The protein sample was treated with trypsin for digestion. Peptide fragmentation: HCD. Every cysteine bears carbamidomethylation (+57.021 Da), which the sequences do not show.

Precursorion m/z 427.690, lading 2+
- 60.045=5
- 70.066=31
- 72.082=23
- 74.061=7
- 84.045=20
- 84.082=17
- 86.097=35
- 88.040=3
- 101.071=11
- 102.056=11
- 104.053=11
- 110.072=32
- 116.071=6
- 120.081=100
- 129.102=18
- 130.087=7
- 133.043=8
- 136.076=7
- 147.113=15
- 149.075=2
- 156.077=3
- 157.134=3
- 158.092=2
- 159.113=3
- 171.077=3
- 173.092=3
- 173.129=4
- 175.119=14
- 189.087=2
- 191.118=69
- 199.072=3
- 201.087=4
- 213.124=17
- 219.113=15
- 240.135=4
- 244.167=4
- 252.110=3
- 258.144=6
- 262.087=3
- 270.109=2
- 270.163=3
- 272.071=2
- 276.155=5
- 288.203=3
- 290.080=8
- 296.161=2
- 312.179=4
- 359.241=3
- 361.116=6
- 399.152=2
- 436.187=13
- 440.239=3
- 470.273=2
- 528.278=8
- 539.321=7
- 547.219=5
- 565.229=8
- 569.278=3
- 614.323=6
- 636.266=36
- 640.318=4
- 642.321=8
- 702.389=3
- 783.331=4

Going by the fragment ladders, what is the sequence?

The neutral mass is 853.365 Da for the 2+ precursor at m/z 427.690.

y ladder (C-terminus first), start = water + proton (19.018):
y1 147.113: +128.095 = K
y2 276.155: +129.042 = E
y3 436.187: +160.032 = C(+57.02)
y4 565.229: +129.042 = E
y5 636.266: +71.037 = A
y6 783.331: +147.065 = F
Taking the last y ion from MH+ leaves 71.04 = A

AFAECEK, calculated mass 853.364 Da, is the peptide that was matched.

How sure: 99%
Explained peaks:
y1	147.113
y2	276.155
y3	436.187
y4	565.229
y5	636.266
y6	783.331
b2	219.113
y1-18	129.102
y1-17	130.087
y2-18	258.144
y4-18	547.219
a2	191.118
int(AE-28)	173.092
int(AE)	201.087
int(EC-28)	262.087
int(EC-18)	272.071
int(EC)	290.080
int(AEC)	361.116
imm. E-18	84.045
imm. K-17	84.082
imm. E	102.056
imm. F	120.081
imm. C(cam)	133.043